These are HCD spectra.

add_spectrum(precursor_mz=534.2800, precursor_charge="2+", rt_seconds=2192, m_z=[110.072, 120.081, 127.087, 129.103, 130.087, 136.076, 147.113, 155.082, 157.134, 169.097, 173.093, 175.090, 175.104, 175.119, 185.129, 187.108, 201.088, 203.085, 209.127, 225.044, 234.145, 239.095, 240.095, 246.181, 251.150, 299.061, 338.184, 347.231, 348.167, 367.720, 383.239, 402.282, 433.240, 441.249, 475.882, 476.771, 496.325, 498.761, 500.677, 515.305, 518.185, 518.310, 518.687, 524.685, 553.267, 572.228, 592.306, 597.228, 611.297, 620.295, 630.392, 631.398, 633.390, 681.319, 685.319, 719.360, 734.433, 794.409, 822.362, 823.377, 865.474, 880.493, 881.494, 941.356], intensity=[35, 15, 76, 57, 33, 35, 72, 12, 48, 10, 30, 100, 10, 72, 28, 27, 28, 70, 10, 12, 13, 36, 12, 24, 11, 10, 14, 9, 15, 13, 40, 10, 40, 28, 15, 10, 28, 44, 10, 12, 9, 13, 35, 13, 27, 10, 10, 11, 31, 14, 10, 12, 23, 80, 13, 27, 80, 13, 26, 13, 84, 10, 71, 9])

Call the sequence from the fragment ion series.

Precursor at m/z 534.2800 and 2+, hence neutral mass 1066.545 Da.

Here is the y series, read from the C-terminus and starting from water plus a proton (19.018):
y1 147.113: +128.095 = K
y2 246.181: +99.068 = V
y3 383.239: +137.058 = H
y4 496.325: +113.086 = L/I
y5 633.390: +137.065 = H
y6 734.433: +101.043 = T
y7 865.474: +131.041 = M
Beyond the last y ion, up to the whole peptide (MH+): 202.08 = a gap that may be A + M, or D + S, or T + T (this step gives no order)

Start at 1.007 (a proton) and follow the b series from the N-terminus:
b2 203.085: +202.078 = a gap that may be A + M, or D + S, or T + T (this step gives no order)
b ion 572.228: +369.143 = residues not identified by this step
b ion 685.319: +113.091 = L/I
From the final b ion to the full peptide (MH+, water subtracted): 364.22 = residues not identified by this step

Reading, N- to C-terminus: [gap 202.078]MTHLHVK (unresolved stretches are given as masses). Each L may be isoleucine.

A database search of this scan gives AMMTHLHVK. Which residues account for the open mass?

202.078: AM, 202.078 by calculation
The peptide's calculated mass is 1066.542 Da.

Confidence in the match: 99%
Fragment ions:
ion	m/z
imm H	110.072
y1-H2O	129.103
y1-NH3	130.087
y1	147.113
a2	175.090
b2	203.085
y2	246.181
internal HL	251.150
y6++	367.720
y3	383.239
y7++	433.240
y4	496.325
y8++	498.761
b5	572.228
y5	633.390
b6	685.319
y6	734.433
y7	865.474